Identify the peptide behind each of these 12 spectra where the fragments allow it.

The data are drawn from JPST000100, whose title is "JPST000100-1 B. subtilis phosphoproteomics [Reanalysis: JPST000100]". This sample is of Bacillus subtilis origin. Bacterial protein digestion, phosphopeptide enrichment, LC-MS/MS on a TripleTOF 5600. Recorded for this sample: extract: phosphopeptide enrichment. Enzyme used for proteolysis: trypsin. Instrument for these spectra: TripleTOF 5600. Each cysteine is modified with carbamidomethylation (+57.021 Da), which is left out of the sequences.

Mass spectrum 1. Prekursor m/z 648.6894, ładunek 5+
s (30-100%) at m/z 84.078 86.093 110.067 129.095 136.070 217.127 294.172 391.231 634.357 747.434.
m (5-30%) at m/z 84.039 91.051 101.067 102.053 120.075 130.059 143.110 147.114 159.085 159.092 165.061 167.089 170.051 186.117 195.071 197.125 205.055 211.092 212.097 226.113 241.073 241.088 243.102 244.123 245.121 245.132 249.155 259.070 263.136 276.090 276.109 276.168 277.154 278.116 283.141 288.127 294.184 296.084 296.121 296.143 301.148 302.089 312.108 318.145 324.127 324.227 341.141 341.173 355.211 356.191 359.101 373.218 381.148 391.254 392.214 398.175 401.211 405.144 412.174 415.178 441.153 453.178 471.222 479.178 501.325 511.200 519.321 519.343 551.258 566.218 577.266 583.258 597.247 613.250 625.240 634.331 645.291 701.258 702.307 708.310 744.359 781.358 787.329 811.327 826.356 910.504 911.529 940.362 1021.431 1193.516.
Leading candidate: M(+15.99)QEASNGKDTMT(+79.97)GHWEIM(+15.99)GLYIDKPFK [doubtful, 35%]; alternatively M(+15.99)QEAS(+79.97)NGKDTM(+15.99)TGHWEIMGLYIDKPFK [doubtful, 20%]; alternatively M(+15.99)QEASNGKDTM(+15.99)T(+79.97)GHWEIMGLYIDKPFK [doubtful, 15%]; alternatively M(+15.99)QEASNGKDT(+79.97)M(+15.99)TGHWEIMGLYIDKPFK [doubtful, 10%]; alternatively something unlisted [doubtful, 20%]
The site of the modification is ambiguous.
Interpreted peaks, assuming the first: y1 (147.114), Imm-W (159.092), b2-17 (259.070), y2-17 (277.154), y2 (294.184), y3 (391.231), b3 (405.144), y4 (519.321), y5 (634.357), prec-17^5 (645.291), y6 (747.434), y7 (910.504)

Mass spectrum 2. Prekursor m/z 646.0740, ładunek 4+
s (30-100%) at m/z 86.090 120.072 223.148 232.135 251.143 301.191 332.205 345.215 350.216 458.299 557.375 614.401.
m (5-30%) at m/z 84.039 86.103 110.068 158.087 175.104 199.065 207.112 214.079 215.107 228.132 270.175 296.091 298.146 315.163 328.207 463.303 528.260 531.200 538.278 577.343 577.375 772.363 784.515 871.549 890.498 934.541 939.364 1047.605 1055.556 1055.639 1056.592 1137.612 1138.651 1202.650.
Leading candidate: HIVLNLEDLS(+79.97)FM(+15.99)DSSGLGVILGR [tentative, 55%]; alternatively HIVLNLEDLSFM(+15.99)DS(+79.97)SGLGVILGR [doubtful, 30%]; alternatively HIVLNLEDLSFM(+15.99)DSS(+79.97)GLGVILGR [doubtful, 5%]
The site of the modification is ambiguous.
Interpreted peaks, assuming the first: b4-18^2 (223.148), b3-18 (332.205), b3 (350.216), b4 (463.303), y5 (557.375), b5 (577.343), y6 (614.401), y8 (784.515), y9 (871.549)

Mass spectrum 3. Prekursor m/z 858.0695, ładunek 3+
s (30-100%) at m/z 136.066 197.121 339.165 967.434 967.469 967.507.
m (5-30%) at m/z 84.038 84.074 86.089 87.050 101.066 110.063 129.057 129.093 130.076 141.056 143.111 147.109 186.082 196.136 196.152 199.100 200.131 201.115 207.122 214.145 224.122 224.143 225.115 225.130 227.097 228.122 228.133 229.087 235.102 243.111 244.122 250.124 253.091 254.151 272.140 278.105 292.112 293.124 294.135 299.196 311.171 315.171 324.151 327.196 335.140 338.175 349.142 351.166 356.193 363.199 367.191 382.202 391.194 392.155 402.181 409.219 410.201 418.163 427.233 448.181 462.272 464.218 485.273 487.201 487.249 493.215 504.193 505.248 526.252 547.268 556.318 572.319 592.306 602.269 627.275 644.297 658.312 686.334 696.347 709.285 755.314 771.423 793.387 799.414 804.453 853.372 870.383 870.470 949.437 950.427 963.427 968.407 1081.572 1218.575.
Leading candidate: QLNAYGGIVVTAS(+79.97)HNPPEYNGYK [tentative, 50%]; alternatively QLNAYGGIVVT(+79.97)ASHNPPEYNGYK [doubtful, 30%]; alternatively QLNAY(+79.97)GGIVVTASHNPPEYNGYK [doubtful, 15%]
The site of the modification is ambiguous.
Interpreted peaks, assuming the first: y1 (147.109), b2-18 (224.143), internal-GGI (228.133), internal-PPE (324.151), b3-18 (338.175), b3-17 (339.165), b3 (356.193), y3 (367.191), internal-YGGI (391.194), b4-18 (409.219), b4-17 (410.201), b4 (427.233), y4-17 (464.218), y5-17 (627.275), y5 (644.297), b7-18 (686.334), b8-18 (799.414), y7-17 (853.372), y7 (870.383), y8-18 (949.437), y8-17 (950.427), y17^2 (963.427), y8 (967.469), y10 (1218.575)

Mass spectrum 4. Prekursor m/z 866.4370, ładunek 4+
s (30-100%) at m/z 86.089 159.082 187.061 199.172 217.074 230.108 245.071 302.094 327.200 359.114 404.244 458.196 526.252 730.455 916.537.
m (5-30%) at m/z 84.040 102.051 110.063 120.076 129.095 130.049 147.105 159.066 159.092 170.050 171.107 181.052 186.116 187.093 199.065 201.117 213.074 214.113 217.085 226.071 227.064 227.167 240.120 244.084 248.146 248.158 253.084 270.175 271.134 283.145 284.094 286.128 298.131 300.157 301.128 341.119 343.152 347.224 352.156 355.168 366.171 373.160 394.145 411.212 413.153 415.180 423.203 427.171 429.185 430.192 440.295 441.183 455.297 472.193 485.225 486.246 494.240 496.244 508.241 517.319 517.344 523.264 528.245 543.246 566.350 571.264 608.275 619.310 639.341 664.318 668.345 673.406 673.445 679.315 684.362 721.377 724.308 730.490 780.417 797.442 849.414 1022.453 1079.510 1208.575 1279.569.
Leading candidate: DENVLLIGEDVAGGAAVDHLQDDEAWGGVLGVTK [tentative, 45%]; alternatively DENVLLIGEDVAGGAAVDHLKDDEAWGGVLGVTK [tentative, 40%]
More than one peptide fits the precursor and some of the fragments.
Interpreted peaks, assuming the first: Imm-W (159.092), a2 (217.085), b2-18 (227.064), y2 (248.158), internal-IGE (300.157), internal-WGG (301.128), y3 (347.224), b3 (359.114), y4 (404.244), internal-IGED (415.180), internal-AVDH (423.203), a4 (430.192), b4 (458.196), internal-DHLQ (494.240), y5 (517.344), b5 (571.264), b6 (684.362), y8 (730.455), b7-17 (780.417), b7 (797.442), y9 (916.537)

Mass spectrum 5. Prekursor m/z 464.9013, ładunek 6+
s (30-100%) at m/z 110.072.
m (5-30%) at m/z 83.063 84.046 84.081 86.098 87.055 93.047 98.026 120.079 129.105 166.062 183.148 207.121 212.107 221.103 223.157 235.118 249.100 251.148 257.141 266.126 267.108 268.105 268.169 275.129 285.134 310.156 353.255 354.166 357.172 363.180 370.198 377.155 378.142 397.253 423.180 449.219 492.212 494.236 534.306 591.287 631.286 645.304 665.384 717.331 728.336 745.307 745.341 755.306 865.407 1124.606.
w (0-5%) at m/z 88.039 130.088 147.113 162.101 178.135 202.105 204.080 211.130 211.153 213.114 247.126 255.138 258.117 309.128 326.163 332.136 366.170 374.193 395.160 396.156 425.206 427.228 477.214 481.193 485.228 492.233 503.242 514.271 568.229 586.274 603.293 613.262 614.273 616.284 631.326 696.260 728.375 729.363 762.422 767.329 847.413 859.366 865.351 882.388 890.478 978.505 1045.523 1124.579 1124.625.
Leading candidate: NNRTDEEHPLGIFHPHQEVHHIK [fairly confident, 90%]
Bonds covered: 8 of 22
Interpreted peaks: Imm-K-17 (84.081), Imm-L/I (86.098), a1 (87.055), Imm-D (88.039), Imm-H (110.072), Imm-F (120.079), y1 (147.113), internal-QEV (357.172), internal-VHH (374.193), y3 (397.253), internal-HQEV (494.236), y8^2 (514.271), y4 (534.306), internal-PHQEV (591.287), y10^2 (631.326), y6 (762.422), y7 (890.478), y9 (1124.579)

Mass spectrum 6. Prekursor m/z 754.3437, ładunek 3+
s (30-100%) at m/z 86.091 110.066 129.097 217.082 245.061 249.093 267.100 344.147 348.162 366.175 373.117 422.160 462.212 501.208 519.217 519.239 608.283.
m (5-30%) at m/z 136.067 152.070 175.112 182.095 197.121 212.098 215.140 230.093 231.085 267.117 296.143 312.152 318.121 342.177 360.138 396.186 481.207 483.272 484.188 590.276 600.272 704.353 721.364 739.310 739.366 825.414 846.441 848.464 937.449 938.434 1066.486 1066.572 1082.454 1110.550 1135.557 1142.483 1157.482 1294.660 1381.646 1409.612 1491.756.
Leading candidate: EHVNQLTDELDDLGYPCDK [confident, 99%]
Bonds covered: 9 of 18
Interpreted peaks: internal-VNQ (342.177), internal-LDD (344.147), b3-18 (348.162), b3 (366.175), internal-PCD (373.117), b4-18 (462.212), y4-18 (501.208), y4 (519.217), b10^2 (590.276), b5 (608.283), b6 (721.364), y6 (739.310), b8 (937.449), b9 (1066.486), y9 (1082.454), b12 (1409.612)

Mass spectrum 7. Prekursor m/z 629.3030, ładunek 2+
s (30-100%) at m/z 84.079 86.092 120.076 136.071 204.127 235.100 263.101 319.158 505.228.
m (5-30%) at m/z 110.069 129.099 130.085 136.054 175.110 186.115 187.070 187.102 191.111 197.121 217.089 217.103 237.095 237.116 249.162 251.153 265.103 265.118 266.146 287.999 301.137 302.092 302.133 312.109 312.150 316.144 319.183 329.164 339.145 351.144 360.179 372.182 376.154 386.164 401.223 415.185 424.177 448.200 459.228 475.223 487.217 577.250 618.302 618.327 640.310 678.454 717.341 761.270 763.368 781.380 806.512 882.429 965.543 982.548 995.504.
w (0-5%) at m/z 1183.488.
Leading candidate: FDLTYIGEDGK [confident, 99%]
Bonds covered: 7 of 10
Interpreted peaks: Imm-K-17 (84.079), y1-17 (130.085), b2 (263.101), y3-17 (302.133), y3 (319.158), internal-IGED (415.185), y4 (448.200), b4-18 (459.228), y5-18 (487.217), y5 (505.228), y6 (618.302), b5 (640.310), y7-18 (763.368), y7 (781.380), y8 (882.429), y9 (995.504)

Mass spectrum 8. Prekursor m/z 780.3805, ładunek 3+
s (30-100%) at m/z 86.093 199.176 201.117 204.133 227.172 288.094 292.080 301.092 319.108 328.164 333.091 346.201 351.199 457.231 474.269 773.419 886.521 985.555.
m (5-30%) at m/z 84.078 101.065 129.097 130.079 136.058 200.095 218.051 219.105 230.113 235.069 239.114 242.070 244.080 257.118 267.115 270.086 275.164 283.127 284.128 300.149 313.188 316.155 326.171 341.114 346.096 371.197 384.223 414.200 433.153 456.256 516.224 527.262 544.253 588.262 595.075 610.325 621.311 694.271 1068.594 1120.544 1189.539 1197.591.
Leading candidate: IIMCSAMGQQSM(+15.99)VIDAIQAGAK [tentative, 50%]; alternatively IIMCSAM(+15.99)GQQSMVIDAIQAGAK [doubtful, 5%]; alternatively something unlisted [tentative, 45%]
The site of the modification is ambiguous.
Interpreted peaks, assuming the first: y2-17^2 (101.065), b2 (227.172), y5 (474.269), y12^2 (610.325), y8 (773.419), y10 (985.555), b11-18 (1189.539)

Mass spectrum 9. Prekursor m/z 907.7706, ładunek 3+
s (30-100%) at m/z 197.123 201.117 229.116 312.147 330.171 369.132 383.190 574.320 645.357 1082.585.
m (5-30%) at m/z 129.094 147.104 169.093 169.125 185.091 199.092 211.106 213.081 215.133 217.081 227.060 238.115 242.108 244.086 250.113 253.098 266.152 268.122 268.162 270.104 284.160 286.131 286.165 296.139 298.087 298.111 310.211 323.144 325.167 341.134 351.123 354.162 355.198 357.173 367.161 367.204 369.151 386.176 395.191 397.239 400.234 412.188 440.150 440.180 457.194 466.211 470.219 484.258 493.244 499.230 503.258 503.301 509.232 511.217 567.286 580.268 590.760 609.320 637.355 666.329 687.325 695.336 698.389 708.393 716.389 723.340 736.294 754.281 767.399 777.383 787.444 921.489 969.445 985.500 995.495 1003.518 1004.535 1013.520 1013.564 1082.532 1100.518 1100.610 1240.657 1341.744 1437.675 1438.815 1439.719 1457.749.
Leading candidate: DITASPVLSETAPTSAPS(+79.97)EAAAANEIK [tentative, 50%]; alternatively DITASPVLSETAPTS(+79.97)APSEAAAANEIK [doubtful, 10%]; alternatively DITAS(+79.97)PVLSETAPTSAPSEAAAANEIK [doubtful, 10%]; alternatively DITASPVLSET(+79.97)APTSAPSEAAAANEIK [doubtful, 5%]; alternatively something unlisted [doubtful, 25%]
The site of the modification is ambiguous.
Interpreted peaks, assuming the first: b2-18 (211.106), b2 (229.116), internal-SPV-18 (266.152), internal-SPV (284.160), internal-PVL (310.211), b3 (330.171), internal-ASPV (355.198), b4-18 (383.190), b5-18 (470.219), y10-98^2 (493.244), b6-18 (567.286), y5 (574.320), y11^2 (590.760), y6 (645.357), y7-18 (698.389), y7 (716.389), y8 (787.444), y10-98 (985.500), b10-18 (995.495), b10 (1013.520), y11-98 (1082.532)

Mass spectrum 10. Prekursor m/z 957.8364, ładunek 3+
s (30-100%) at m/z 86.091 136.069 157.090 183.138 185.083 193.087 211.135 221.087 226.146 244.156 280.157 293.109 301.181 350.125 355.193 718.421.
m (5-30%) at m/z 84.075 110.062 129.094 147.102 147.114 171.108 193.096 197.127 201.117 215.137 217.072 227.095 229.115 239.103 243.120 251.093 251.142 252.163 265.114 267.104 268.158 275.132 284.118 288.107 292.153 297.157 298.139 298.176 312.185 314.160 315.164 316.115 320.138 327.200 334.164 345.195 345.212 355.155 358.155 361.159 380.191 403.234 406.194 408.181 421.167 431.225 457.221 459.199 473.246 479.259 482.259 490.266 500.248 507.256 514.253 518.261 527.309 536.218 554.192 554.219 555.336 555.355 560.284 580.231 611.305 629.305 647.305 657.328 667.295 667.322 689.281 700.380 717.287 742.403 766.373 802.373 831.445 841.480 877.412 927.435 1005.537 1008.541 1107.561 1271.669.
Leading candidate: SPLGYELAVTDIEVIHEATDYPITPK [fairly confident, 90%]
Bonds covered: 10 of 25
Interpreted peaks: y1 (147.114), b3 (298.176), y3-18 (327.200), y3 (345.212), b4 (355.193), a5 (490.266), b5-18 (500.248), b5 (518.261), y5 (555.355), b6-18 (629.305), b6 (647.305), y6 (718.421), y13^2 (742.403), y9 (1005.537)

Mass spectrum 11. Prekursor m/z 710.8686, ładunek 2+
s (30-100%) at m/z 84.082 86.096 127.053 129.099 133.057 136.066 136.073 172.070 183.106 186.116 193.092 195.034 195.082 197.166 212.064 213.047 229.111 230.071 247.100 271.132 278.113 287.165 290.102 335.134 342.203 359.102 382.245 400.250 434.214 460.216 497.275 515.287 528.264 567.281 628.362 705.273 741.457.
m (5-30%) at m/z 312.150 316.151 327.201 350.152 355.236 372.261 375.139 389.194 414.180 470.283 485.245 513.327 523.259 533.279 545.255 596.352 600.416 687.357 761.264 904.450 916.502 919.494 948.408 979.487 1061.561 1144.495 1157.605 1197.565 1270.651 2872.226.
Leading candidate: TGKLDLIVNGYNN [fairly confident, 90%]
Bonds covered: 6 of 12
Interpreted peaks: Imm-K-17 (84.082), Imm-L/I (86.096), Imm-Y (136.073), y2-17 (230.071), y2 (247.100), b3 (287.165), b4-18 (382.245), b4 (400.250), b5-18 (497.275), b5 (515.287), b6 (628.362), b7 (741.457), b11-17 (1157.605), b12-18 (1270.651)

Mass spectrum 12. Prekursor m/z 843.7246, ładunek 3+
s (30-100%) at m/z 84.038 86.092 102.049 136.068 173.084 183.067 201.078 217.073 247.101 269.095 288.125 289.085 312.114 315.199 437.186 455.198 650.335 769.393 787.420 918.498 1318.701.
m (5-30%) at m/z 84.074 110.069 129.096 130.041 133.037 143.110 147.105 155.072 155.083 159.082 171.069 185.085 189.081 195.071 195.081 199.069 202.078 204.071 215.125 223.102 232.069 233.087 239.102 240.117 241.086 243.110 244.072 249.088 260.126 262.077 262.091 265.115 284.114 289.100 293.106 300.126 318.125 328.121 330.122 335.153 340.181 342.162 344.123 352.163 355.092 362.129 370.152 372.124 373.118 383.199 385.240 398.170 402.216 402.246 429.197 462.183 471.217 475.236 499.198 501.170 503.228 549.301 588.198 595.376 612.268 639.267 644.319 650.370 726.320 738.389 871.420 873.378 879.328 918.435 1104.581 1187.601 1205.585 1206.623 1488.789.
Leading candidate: EAEYSETCAGIITWMHTFSPAK [fairly confident, 90%]
Bonds covered: 6 of 21
Interpreted peaks: Imm-H (110.069), b3-18 (312.114), y3 (315.199), y5 (549.301), y7-18 (769.393), y7 (787.420), y8 (918.435), y10 (1205.585), y13 (1488.789)